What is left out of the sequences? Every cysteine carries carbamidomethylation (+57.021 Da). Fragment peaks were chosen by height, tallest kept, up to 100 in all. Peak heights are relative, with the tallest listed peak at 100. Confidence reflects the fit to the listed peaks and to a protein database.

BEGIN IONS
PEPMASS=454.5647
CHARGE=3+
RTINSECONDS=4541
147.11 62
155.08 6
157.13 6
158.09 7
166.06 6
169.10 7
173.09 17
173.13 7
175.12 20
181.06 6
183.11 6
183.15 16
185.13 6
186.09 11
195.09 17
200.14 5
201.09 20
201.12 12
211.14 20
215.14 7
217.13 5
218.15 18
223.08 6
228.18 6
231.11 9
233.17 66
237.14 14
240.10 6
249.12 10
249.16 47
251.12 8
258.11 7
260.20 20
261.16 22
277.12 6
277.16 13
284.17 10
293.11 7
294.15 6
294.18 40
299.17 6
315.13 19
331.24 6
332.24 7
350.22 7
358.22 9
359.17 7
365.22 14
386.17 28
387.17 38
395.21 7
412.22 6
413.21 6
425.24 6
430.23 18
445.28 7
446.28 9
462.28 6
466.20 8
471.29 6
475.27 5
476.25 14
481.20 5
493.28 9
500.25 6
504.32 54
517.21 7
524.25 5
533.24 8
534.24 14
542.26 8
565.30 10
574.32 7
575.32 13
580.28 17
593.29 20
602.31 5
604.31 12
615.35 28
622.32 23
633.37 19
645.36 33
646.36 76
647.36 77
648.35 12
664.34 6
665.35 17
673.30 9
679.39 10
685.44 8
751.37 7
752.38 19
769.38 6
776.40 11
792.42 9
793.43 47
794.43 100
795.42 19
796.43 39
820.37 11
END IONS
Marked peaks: 147.11: y1 +K, 218.15: y2 +A, 365.22: y3 +F, 183.11: y3^2, 493.28: y4 +Q, 622.32: y5 +E, 769.38: y6 +F, 524.25: y8^2 +DY, 228.18: b2 +KV, 430.23: b4 +SD, 593.29: b5 +Y, 200.14: y2-H2O, 201.12: y2-NH3, 475.27: y4-H2O, 476.25: y4-NH3, 604.31: y5-H2O, 751.37: y6-H2O, 211.14: b2-NH3, 412.22: b4-H2O, 413.21: b4-NH3
Top hit: KVSDYFEQFAK - firm
Mods: none
Formula: C64H92N14O19
Monoisotopic mass: 1360.6663 Da
Precursor mass error: +4.4 ppm
Matched intensity: 17%
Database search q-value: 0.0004
Protein: Odorant binding protein (A0A8R1WJM8)
Protein positions: 81-91
Organism: Bombyx mori
Measured neutral mass: 1360.672 Da
Order not fixed by the main ion series: K1-V2

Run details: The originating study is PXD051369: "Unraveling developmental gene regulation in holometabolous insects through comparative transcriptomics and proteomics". Sample origin: Bombyx mori. Experimental condition: material: whole animal; time: pupa, day 3 post-pupation; stage: pupa. Proteolytic enzyme: trypsin. Run on Orbitrap Exploris 480, fragmented with HCD.